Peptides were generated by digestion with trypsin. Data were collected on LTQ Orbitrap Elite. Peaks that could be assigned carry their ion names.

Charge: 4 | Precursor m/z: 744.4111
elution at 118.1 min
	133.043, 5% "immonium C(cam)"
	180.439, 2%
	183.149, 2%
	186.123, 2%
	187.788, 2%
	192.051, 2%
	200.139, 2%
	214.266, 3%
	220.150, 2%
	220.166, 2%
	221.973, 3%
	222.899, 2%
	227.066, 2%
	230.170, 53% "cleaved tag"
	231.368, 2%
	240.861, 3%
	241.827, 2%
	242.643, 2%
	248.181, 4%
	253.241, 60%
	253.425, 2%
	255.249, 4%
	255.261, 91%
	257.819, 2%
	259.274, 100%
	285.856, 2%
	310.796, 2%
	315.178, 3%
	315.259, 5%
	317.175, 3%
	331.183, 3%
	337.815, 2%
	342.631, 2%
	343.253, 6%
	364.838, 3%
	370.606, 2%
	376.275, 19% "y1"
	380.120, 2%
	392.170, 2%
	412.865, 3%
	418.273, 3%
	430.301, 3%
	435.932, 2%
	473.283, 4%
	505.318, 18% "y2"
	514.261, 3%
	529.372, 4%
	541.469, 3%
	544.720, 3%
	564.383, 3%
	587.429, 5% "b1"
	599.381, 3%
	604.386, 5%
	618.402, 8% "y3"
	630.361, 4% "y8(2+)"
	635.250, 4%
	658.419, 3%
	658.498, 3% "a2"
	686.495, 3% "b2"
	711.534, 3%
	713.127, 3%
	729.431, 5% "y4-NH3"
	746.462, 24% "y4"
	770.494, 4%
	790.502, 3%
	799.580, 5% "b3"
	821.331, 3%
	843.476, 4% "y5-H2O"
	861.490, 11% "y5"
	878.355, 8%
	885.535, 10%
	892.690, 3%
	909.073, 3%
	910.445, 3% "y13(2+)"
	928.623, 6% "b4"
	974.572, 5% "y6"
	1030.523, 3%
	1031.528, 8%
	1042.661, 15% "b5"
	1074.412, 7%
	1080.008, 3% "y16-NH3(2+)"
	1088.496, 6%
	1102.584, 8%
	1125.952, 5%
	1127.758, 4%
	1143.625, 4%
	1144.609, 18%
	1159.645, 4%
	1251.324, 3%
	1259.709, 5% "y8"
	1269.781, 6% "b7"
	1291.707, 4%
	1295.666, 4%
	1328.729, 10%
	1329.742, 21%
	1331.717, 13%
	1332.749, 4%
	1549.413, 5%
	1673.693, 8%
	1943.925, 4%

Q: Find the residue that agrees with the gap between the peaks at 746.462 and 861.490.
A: Observed difference: 115.028. Matching residue: aspartate (D). Residue mass: 115.027.

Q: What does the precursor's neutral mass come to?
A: From (m/z − 1.00728) × 4 we get 2973.615 Da.

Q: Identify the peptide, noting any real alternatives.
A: (tmt)-K(tmt)VLENLNC(cam)GNDERIDQLEK(tmt)
Probability: 0.99
Other candidates: nothing close

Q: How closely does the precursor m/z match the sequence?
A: Referenced to the computed m/z of 744.4113, the error is -0.3 ppm.

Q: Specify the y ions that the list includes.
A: y1, y2, y3, y4, y5, y6, y8 and y13.

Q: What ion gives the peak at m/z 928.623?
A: Peak m/z 928.623 -> b4: the first 4 residues (KVLE), charge 1+.

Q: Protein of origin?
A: Tropomyosin (P91958), residues 128 to 146; it is shared, with other genes numbering 1.